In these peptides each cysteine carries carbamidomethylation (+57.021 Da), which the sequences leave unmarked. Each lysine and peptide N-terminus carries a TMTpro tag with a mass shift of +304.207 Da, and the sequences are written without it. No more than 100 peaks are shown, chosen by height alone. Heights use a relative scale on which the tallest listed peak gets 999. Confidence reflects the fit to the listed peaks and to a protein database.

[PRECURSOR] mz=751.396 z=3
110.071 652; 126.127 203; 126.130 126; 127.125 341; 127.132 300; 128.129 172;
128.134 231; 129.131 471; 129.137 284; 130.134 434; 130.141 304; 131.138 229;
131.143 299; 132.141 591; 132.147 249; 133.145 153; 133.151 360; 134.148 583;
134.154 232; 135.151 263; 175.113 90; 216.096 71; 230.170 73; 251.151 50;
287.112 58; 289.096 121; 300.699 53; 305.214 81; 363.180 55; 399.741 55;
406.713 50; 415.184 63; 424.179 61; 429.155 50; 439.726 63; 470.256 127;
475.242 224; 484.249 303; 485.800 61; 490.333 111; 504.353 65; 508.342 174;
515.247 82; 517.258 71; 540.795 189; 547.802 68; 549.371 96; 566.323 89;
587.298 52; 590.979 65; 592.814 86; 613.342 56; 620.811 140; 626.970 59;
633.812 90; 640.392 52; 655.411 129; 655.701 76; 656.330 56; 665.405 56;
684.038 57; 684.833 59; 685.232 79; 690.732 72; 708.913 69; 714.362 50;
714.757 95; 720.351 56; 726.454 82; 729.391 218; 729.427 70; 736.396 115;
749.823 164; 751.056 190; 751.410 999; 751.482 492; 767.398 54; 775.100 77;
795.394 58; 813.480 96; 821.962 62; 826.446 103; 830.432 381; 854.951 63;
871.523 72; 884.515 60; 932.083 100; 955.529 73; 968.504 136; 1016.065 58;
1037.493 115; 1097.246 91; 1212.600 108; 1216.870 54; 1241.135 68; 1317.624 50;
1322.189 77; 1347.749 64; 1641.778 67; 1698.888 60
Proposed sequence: FNYTHICAGASAFGK [confident, 99%]
Modifications: only the fixed ones
Formula: C90[13C]14H156N22[15N]4O27S
Monoisotopic mass: 2251.1705 Da
Bonds covered: 12 of 14
Protein: Electron transfer flavoprotein subunit alpha, mitochondrial (ETFA, P13804)
Position in protein: 103-117
Precursor neutral mass: 2251.166 Da
Residues the ladder does not order: F1-N2, G14-K15
Interpreted peaks: 110.07 -> imm(H) | 126.13 -> tag reporter | 126.13 -> tag reporter | 127.13 -> tag reporter | 127.13 -> tag reporter | 128.13 -> tag reporter | 128.13 -> tag reporter | 129.13 -> tag reporter | 129.14 -> tag reporter | 130.13 -> tag reporter | 130.14 -> tag reporter | 131.14 -> tag reporter | 131.14 -> tag reporter | 132.14 -> tag reporter | 132.15 -> tag reporter | 133.15 -> tag reporter | 133.15 -> tag reporter | 134.15 -> tag reporter | 134.15 -> tag reporter | 135.15 -> tag reporter | 216.10 -> GAS internal | 289.10 -> CAG internal | 305.21 -> tag ion | 475.24 -> b_5-H2O^2+ | 484.25 -> b_5^2+ | 490.33 -> y_2-H2O | 508.34 -> y_2 | 540.80 -> b_6^2+ | 566.32 -> b_2 | 620.81 -> b_7^2+ | 655.41 -> y_3 | 656.33 -> b_8^2+ | 684.83 -> b_9^2+ | 720.35 -> b_10^2+ | 726.45 -> y_4 | 729.39 -> b_3 | 813.48 -> y_5 | 830.43 -> b_4 | 884.52 -> y_6

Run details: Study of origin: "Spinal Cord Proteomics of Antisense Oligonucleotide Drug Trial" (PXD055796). The sample comes from Homo sapiens. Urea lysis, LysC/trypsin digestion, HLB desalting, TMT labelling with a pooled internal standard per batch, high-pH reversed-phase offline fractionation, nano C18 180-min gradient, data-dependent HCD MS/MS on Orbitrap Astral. The sample: run type: fraction series; material: spinal cord tissue; extract: high-pH reversed-phase peptide fraction; fraction: 28. Digestion enzyme: trypsin. The spectra come from Orbitrap Astral, and fragmentation was by HCD.